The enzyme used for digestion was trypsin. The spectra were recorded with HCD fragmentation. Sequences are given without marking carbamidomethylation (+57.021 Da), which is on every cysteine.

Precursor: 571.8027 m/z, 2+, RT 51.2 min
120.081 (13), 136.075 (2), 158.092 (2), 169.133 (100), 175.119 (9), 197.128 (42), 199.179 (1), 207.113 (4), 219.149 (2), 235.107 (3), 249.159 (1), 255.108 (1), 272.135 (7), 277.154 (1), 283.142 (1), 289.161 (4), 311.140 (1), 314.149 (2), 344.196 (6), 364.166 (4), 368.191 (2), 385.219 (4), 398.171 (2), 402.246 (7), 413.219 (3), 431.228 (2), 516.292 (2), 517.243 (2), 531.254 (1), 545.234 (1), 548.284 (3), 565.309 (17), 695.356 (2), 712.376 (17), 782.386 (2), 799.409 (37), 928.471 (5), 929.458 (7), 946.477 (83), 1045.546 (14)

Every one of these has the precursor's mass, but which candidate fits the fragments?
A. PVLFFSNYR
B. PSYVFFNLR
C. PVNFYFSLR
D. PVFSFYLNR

Option D: PVFSFYLNR.

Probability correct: 99%
What each peak is:
y1 +R 175.119
y2 +N 289.161
y3 +L 402.246
y4 +Y 565.309
y5 +F 712.376
y6 +S 799.409
y7 +F 946.477
y8 +V 1045.546
b2 +PV 197.128
b3 +F 344.196
b4 +S 431.228
y1-17 158.092
y2-17 272.135
y3-17 385.219
y4-17 548.284
y5-17 695.356
y6-17 782.386
y7-18 928.471
y7-17 929.458
b4-18 413.219
a2 169.133
internal-FS-28 207.113
internal-FS 235.107
internal-YL-28 249.159
internal-YL 277.154
internal-FY-28 283.142
internal-FY 311.140
internal-SFY 398.171
F immonium 120.081
Y immonium 136.075